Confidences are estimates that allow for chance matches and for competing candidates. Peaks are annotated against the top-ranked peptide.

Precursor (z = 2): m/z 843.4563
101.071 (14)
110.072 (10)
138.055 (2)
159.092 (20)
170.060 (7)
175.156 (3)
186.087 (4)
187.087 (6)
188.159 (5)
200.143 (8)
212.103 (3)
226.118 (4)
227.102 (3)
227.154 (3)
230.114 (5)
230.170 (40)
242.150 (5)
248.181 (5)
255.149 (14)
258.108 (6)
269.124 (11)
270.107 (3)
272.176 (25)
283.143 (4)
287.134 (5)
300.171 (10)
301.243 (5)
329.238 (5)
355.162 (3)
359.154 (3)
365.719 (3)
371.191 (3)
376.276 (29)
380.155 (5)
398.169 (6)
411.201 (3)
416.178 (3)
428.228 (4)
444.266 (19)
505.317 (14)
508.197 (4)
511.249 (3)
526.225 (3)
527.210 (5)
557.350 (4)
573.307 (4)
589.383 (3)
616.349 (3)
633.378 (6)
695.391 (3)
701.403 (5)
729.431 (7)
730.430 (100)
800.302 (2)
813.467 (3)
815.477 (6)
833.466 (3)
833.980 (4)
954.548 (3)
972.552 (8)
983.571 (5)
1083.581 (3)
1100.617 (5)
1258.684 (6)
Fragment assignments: 101.071 (imm(Q)), 159.092 (imm(W)), 186.087 (internal QG), 212.103 (internal TQ-H2O), 226.118 (internal PQ), 230.114 (internal TQ), 230.170 (tag ion), 242.150 (internal LQ), 258.108 (internal QE), 269.124 (internal QGT-H2O), 272.176 (a2), 287.134 (internal QGT), 300.171 (b2), 355.162 (internal PQE), 359.154 (internal TQE), 371.191 (internal QEL), 376.276 (y1), 411.201 (b3-NH3), 416.178 (internal GTQE), 428.228 (b3), 505.317 (y2), 616.349 (y3-NH3), 633.378 (y3), 730.430 (y4), 954.548 (y6-H2O), 972.552 (y6), 1083.581 (y7-NH3), 1100.617 (y7), 1258.684 (y9)
Top candidate: WLQGTQELPQEK[TMT6plex] (0.99)
Formula: C73[13C]4H121N18[15N]O23 | Precursor error: -0.4 ppm | Bonds covered: 8 of 11

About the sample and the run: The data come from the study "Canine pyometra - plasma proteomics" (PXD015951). The biological source of the sample is Canis lupus familiaris. Enzyme used for proteolysis: trypsin. Spectra were acquired on Q Exactive Plus.